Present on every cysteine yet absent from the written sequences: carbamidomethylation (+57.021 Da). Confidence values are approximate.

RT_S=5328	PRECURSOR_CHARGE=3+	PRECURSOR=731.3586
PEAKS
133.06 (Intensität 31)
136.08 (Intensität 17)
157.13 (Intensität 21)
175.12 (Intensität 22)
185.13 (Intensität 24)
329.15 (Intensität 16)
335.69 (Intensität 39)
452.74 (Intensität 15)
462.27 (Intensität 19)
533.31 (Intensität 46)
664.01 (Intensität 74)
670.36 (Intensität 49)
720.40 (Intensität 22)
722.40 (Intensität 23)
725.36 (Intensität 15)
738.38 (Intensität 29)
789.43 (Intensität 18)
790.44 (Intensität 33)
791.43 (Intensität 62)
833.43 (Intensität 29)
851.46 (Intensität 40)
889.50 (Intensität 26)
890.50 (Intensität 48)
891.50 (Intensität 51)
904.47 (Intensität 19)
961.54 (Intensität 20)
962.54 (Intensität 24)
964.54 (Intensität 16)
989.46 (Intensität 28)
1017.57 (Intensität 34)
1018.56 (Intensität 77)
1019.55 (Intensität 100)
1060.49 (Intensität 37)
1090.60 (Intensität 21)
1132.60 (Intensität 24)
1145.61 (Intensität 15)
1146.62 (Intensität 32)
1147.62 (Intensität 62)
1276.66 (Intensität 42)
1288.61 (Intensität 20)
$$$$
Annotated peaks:
m/z 175.12: y1
m/z 462.27: y4
m/z 533.31: y5
m/z 670.36: y6
m/z 335.69: y6^2
m/z 833.43: y7
m/z 904.47: y8
m/z 452.74: y8^2
m/z 664.01: y18^3
m/z 989.46: b9
m/z 1060.49: b10
m/z 1288.61: b12
m/z 725.36: precursor-H2O^3
m/z 136.08: imm Y
Peptide: SDTREEISAALDAYHASLSR
Reliability: 0.90
Modified residues: none
Elemental formula: C91H146N28O35
Calculated mass: 2191.0505 Da
Error: +1.6 ppm
Share of listed intensity explained: 32%
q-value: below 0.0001
Neutral mass: 2191.054 Da
Stretches of unproven order: S1-D2, T3-A9, L11-D12, S17-S19

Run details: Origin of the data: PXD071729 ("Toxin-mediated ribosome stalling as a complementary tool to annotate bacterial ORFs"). Sample from Mycobacterium tuberculosis H37Rv. The proteins had been digested by trypsin. The data come from Orbitrap Eclipse.